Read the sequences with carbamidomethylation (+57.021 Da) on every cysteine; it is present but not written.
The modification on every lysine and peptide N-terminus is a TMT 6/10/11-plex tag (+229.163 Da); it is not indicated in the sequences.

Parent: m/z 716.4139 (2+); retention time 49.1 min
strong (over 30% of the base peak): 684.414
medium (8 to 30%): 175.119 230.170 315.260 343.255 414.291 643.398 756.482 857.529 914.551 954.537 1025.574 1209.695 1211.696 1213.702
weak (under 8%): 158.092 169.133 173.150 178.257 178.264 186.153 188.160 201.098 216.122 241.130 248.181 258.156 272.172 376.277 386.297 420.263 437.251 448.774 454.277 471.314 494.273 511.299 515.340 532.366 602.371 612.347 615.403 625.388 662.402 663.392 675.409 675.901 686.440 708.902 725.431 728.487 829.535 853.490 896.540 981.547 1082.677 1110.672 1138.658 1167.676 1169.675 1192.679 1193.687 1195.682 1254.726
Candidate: LATQLTGPVM[Oxidation]R
Confidence: 99%
Modifications: oxidation on M10
Elemental formula: C59[13C]4H111N16[15N]O18S
Monoisotopic mass: 1430.8118 Da
Matched intensity: 70%
Bond coverage: 9 of 10
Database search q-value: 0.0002
Measured neutral mass: 1430.813 Da
Peak labels: 175.12 (y1), 343.26 (b1), 414.29 (b2), 515.34 (b3), 643.40 (b4), 756.48 (b5), 857.53 (b6), 914.55 (b7), 1110.67 (b9), 158.09 (y1-NH3), 258.16 (y2-CH4SO), 454.28 (y4-CH4SO), 511.30 (y5-CH4SO), 612.35 (y6-CH4SO), 725.43 (y7-CH4SO), 853.49 (y8-CH4SO), 954.54 (y9-CH4SO), 1025.57 (y10-CH4SO), 625.39 (b4-H2O), 896.54 (b7-H2O), 315.26 (a1), 386.30 (a2), 615.40 (a4), 728.49 (a5), 829.54 (a6), 1082.68 (a9), 684.41 (precursor-CH4SO++), 230.17 (cleaved tag)

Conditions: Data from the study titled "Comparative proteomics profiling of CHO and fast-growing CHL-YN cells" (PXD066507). Sample species: Cricetulus griseus. Sample conditions: tmt channels: CHO-K1-IgG cells, CHL-YN-IgG cells, lung tissue (triplicates); fraction: 12. Enzyme: trypsin. Setup: Orbitrap Fusion Lumos, HCD.